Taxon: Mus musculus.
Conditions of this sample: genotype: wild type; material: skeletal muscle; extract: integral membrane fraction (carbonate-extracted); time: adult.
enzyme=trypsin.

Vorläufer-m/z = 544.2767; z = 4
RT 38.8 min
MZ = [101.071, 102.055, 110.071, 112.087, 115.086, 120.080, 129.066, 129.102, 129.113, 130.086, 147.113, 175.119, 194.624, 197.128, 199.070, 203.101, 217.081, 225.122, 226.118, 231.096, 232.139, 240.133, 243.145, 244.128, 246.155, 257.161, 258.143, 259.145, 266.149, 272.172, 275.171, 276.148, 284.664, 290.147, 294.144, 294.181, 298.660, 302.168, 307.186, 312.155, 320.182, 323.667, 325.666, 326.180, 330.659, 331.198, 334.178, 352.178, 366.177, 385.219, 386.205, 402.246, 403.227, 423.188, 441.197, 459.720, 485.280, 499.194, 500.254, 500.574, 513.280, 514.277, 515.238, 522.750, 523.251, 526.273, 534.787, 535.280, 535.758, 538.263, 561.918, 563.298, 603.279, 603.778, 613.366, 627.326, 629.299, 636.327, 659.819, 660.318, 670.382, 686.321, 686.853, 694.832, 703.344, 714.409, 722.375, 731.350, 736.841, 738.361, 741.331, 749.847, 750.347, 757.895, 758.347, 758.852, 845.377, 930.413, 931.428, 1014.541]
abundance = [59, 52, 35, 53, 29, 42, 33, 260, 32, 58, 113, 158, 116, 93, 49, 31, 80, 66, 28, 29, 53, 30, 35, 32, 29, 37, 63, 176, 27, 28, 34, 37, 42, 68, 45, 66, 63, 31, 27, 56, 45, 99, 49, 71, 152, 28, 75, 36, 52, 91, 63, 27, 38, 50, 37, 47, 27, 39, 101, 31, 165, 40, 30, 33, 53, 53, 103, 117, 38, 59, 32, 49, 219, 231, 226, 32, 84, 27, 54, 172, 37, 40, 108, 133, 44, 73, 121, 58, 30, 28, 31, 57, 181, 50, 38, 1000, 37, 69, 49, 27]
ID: IRDQM[+15.9949]AATEQDK[+57.0215]TPLQQK
Conf.: 55%
Alternatives: IRDQM[+15.9949]AATEQD[+57.0215]KTPLQQK (10%); IRDQM[+15.9949]AATE[+57.0215]QDKTPLQQK (5%); none of these (30%)
The doubt is over which residue is modified.
Fragment annotation, taking the likeliest candidate:
| m/z | ion |
|---|---|
| 101.071 | imm. Q |
| 102.055 | imm. E |
| 112.087 | imm. R-NH3 |
| 129.102 | y1-H2O |
| 129.113 | imm. R |
| 130.086 | y1-NH3 |
| 147.113 | y1 |
| 226.118 | internal-AAT-H2O |
| 244.128 | internal-AAT |
| 257.161 | y2-H2O |
| 258.143 | y2-NH3 |
| 275.171 | y2 |
| 307.186 | y5++ |
| 330.659 | b5++ |
| 366.177 | b6++ |
| 385.219 | b3 |
| 386.205 | y3-NH3 |
| 403.227 | y3 |
| 485.280 | a4 |
| 513.280 | b4 |
| 563.298 | y9-NH3++ |
| 613.366 | y5 |
| 627.326 | y10-H2O++ |
| 636.327 | y10++ |
| 660.318 | b5 |
| 686.853 | y11++ |
| 714.409 | y6 |
| 722.375 | y12++ |
| 731.350 | b6 |
| 757.895 | y13++ |
| 1014.541 | y8 |